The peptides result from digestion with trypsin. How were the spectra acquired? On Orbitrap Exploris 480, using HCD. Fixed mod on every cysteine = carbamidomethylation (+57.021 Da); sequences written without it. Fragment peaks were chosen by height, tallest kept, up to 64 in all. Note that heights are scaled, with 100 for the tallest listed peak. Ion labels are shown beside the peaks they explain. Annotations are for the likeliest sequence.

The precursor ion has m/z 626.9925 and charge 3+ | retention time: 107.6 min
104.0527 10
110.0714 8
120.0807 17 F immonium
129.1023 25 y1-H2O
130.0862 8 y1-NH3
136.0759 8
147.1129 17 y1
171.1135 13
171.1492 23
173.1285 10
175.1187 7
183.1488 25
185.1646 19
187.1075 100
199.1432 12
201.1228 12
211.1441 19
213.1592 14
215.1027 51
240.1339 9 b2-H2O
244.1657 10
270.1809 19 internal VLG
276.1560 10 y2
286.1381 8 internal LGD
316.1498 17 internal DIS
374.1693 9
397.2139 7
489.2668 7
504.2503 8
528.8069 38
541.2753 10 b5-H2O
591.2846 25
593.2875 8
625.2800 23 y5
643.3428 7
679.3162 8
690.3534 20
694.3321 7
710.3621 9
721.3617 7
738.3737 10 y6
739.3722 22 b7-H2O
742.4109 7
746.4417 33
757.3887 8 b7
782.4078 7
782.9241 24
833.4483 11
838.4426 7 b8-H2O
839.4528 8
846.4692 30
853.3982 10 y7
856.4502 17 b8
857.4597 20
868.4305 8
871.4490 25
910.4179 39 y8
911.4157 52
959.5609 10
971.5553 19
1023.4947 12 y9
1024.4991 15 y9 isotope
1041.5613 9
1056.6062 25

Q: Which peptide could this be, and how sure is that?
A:
1. EKGPFPTVLGDISFDEK, 90%

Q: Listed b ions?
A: b7 and b8.